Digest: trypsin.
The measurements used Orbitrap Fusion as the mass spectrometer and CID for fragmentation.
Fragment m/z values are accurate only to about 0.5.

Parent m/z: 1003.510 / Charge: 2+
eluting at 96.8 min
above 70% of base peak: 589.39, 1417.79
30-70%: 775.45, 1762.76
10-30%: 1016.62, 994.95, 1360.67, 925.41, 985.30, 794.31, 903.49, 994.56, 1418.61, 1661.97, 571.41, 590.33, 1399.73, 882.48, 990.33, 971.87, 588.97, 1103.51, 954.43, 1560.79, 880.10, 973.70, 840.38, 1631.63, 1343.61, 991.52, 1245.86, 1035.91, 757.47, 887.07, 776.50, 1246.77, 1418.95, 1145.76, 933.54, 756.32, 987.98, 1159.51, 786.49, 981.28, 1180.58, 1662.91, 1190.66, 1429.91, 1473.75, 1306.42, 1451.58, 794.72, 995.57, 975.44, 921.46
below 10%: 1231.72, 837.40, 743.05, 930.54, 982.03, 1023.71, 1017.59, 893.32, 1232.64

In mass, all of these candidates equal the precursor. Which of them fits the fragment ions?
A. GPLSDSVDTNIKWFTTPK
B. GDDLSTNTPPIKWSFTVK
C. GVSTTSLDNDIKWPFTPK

It's C: GVSTTSLDNDIKWPFTPK. Matched b and y ion counts: 5 for A, 4 for B and 18 for C.

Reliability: 0.99
Peaks accounted for: [(571.41, "y5-18"), (589.39, "y5"), (590.33, "y5 iso1"), (757.47, "y6-18"), (775.45, "y6"), (776.50, "y6 iso1"), (903.49, "y7"), (925.41, "y16^2+"), (990.33, "b10"), (991.52, "b10 iso1"), (994.56, "precursor-18^2+"), (1016.62, "y8"), (1017.59, "y8 iso1"), (1103.51, "b11"), (1231.72, "b12"), (1232.64, "b12 iso1"), (1245.86, "y10"), (1246.77, "y10 iso1"), (1343.61, "y11-17"), (1360.67, "y11"), (1399.73, "b13-18"), (1417.79, "b13"), (1418.61, "b13 iso1"), (1473.75, "y12"), (1560.79, "y13"), (1661.97, "y14 or b15"), (1762.76, "y15 or b16")]